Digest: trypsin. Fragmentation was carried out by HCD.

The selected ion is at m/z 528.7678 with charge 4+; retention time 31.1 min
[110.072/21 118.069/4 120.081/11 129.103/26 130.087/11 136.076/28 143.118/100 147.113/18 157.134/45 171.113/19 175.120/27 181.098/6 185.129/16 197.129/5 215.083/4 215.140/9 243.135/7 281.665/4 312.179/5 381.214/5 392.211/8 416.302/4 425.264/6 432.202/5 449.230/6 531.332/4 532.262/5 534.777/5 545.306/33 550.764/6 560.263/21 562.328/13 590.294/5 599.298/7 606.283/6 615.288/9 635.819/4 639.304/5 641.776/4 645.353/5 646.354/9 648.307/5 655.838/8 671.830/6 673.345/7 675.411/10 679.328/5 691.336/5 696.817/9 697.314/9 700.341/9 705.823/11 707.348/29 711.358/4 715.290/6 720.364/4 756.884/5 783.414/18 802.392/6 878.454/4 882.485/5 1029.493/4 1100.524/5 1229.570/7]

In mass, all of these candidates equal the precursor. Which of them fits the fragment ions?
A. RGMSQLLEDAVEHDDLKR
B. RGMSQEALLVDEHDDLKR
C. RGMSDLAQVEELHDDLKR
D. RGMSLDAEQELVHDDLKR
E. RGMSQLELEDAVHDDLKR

Choice E (RGMSQLELEDAVHDDLKR). Matched b and y ion counts: 11 for A, 8 for B, 7 for C, 8 for D and 15 for E.

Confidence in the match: firm
Matched peaks: 175.12 (y1), 560.26 (b5), 110.07 (imm(H)), 783.41 (y6), 646.35 (y5), 655.84 (y11 2+), 392.21 (y6 2+), 673.35 (b6), 599.30 (y10 2+), 449.23 (b8-H2O 2+), 802.39 (b7), 534.78 (y9 2+), 590.29 (y10-H2O 2+), 882.49 (y7), 432.20 (b4), 645.35 (a6), 711.36 (y12-H2O 2+), 531.33 (y4), 720.36 (y12 2+), 416.30 (y3)